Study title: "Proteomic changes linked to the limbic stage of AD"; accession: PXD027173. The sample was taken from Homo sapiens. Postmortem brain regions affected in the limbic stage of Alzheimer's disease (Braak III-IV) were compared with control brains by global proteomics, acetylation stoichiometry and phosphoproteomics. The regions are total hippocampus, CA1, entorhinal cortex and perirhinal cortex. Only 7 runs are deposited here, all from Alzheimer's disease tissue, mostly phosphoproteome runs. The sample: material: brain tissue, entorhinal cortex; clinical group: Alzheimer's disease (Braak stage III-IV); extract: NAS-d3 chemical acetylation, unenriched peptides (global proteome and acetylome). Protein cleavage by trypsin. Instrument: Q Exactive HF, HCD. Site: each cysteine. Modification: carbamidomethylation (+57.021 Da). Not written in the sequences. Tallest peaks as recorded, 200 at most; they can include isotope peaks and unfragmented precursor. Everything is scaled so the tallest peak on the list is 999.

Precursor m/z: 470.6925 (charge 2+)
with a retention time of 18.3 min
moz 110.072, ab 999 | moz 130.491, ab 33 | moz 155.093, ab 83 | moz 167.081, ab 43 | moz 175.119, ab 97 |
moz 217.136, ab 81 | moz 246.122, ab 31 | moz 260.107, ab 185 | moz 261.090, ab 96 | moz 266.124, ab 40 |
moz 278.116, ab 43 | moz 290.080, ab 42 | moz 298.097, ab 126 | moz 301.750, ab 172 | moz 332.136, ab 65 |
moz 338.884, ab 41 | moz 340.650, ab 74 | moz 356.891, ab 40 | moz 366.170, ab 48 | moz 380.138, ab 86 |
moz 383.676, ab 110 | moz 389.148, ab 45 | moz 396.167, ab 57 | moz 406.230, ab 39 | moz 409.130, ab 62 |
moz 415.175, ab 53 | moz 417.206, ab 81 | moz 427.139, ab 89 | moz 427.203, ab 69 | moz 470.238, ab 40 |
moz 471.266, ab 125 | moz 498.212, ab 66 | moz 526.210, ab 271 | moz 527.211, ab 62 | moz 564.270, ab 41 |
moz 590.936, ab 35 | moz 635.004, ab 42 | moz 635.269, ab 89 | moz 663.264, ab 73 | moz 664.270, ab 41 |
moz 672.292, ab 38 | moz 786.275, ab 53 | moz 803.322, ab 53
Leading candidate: HCEVHQM [0.99]
Theoretical neutral mass: 939.3691 Da | Error: +1.4 ppm | Matched intensity: 63% | Bond coverage: 6 of 6 | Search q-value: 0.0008 | Protein: Glycerophosphocholine cholinephosphodiesterase ENPP6 (ENPP6, Q6UWR7) | Position in protein: 83-89 | Taxon: Homo sapiens | Observed mass: 939.370 Da | Residues whose order the peaks leave open: none
Peaks accounted for: {"278.116": "y2", "415.175": "y3", "803.322": "y6", "298.097": "b2", "427.139": "b3", "526.210": "b4", "663.264": "b5", "332.136": "b5++", "396.167": "b6++", "260.107": "y2-H2O", "261.090": "y2-NH3", "409.130": "b3-H2O", "498.212": "a4", "635.269": "a5", "266.124": "internal HQ", "290.080": "internal CE", "389.148": "internal CEV", "110.072": "Imm-H", "527.211": "b4 isotope", "664.270": "b5 isotope"}